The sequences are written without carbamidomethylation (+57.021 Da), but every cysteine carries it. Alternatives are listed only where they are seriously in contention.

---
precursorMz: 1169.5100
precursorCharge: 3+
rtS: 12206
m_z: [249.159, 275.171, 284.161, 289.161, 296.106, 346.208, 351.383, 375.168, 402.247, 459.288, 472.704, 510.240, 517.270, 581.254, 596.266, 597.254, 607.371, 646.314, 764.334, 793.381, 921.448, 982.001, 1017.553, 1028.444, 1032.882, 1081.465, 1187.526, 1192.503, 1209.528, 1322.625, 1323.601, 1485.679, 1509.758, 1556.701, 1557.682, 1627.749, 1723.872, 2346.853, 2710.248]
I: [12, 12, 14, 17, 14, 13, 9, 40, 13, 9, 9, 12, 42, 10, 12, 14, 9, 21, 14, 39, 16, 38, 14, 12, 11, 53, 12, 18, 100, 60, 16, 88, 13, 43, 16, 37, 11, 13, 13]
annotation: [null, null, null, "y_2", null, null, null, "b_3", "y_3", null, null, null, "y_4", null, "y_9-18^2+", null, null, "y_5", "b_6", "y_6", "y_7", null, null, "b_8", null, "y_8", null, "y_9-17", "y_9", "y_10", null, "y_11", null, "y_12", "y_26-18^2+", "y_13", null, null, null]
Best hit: TICYPEYTGSNTYEEAAAYIQCQFEDLNR (0.99)
Monoisotopic mass: 3505.5079 Da
Precursor error: +0.1 ppm
Share of listed intensity explained: 70%
Bonds covered: 15 of 28
From protein: Guanine nucleotide-binding protein G(i) subunit alpha-3 (GNAI3, P08754)
Protein positions: 284-312
Species: Homo sapiens
Neutral mass: 3505.508 Da
Order not fixed by the main ion series: T1-C3, Y4-E6, Y7-T8, G9-A16, N28-R29

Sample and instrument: The sample is from Homo sapiens. Experimental condition: material: cultured cells; medium: RPMI 1640 with 10% fetal calf serum. Ions fragmented via HCD.